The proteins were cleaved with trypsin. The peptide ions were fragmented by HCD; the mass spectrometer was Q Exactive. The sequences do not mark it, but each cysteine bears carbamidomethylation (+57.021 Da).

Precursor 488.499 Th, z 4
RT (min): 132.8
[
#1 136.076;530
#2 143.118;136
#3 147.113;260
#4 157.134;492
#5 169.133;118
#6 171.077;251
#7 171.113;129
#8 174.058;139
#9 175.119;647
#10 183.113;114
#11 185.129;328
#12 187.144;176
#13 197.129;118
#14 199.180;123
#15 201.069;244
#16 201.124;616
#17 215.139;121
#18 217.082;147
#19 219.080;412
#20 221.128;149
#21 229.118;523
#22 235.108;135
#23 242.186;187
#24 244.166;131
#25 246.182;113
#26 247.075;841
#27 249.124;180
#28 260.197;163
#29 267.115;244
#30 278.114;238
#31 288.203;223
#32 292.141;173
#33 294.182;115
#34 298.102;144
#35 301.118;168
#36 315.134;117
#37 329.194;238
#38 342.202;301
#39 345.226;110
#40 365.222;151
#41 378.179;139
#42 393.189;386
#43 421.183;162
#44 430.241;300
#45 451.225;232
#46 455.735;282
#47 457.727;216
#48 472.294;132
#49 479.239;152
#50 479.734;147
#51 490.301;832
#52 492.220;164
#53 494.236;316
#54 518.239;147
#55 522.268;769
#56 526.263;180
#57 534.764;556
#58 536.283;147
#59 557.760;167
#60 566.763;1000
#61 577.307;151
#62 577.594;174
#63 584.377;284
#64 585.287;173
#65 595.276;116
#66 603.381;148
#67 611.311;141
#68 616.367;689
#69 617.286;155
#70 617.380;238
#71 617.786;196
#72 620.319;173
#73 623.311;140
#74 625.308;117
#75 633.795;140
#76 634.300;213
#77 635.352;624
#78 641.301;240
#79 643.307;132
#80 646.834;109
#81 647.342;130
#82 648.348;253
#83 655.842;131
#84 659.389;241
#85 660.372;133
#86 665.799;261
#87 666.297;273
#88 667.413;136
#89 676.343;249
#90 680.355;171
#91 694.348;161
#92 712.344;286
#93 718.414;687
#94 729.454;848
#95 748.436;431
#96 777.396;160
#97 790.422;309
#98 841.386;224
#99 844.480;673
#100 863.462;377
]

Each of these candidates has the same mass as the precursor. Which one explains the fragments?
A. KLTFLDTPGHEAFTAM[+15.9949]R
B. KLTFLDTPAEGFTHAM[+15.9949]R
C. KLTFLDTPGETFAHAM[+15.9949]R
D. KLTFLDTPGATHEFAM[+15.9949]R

A, which is KLTFLDTPGHEAFTAM[+15.9949]R.

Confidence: 0.99
Peak identities: 175.119 -> y1, 393.189 -> y3, 494.236 -> y4, 641.301 -> y5, 712.344 -> y6, 841.386 -> y7, 518.239 -> y9²⁺, 566.763 -> y10²⁺, 378.179 -> y10³⁺, 617.286 -> y11²⁺, 242.186 -> b2, 490.301 -> b4, 603.381 -> b5, 718.414 -> b6, 620.319 -> b11²⁺, 655.842 -> b12²⁺, 329.194 -> y3-CH4SO, 430.241 -> y4-CH4SO, 577.307 -> y5-CH4SO, 648.348 -> y6-CH4SO, 534.764 -> y10-CH4SO²⁺, 557.760 -> y10-H2O²⁺, 585.287 -> y11-CH4SO²⁺, 665.799 -> y12-H2O²⁺, 666.297 -> y12-NH3²⁺, 472.294 -> b4-H2O, 611.311 -> b11-H2O²⁺, 646.834 -> b12-H2O²⁺, 292.141 -> internal PGH, 421.183 -> internal PGHE, 492.220 -> internal PGHEA, 617.786 -> y11²⁺ iso1